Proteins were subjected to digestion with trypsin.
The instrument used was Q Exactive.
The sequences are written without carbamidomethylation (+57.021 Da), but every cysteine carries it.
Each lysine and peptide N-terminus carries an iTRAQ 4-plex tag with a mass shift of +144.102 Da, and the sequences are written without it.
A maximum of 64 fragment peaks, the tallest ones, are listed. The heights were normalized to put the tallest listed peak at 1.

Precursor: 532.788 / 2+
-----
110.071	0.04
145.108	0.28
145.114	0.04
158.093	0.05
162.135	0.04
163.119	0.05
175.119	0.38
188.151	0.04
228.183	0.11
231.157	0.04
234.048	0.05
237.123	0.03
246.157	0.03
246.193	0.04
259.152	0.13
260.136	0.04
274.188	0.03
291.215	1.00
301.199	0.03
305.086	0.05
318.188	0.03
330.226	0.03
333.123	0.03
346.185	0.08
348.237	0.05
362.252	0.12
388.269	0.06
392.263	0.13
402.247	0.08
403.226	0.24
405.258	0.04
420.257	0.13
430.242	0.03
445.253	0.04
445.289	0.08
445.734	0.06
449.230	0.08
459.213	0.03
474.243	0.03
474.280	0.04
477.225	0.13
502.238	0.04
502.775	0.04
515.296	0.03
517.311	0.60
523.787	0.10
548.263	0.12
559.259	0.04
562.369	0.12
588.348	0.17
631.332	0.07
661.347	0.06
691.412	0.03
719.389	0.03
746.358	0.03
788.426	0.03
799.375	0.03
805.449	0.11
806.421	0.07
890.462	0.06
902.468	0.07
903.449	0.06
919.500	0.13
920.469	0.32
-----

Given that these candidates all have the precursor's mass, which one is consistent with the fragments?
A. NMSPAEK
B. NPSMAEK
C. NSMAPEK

Best fit: C

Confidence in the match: confident
Annotated peaks: 145.108 tag ion, 231.157 a1, 259.152 b1, 274.188 y1-NH3, 291.215 y1, 318.188 a2, 346.185 b2, 402.247 y2-H2O, 420.257 y2, 449.230 a3, 459.213 b3-H2O, 477.225 b3, 517.311 y3, 523.787 precursor-H2O++, 548.263 b4, 588.348 y4, 719.389 y5, 806.421 y6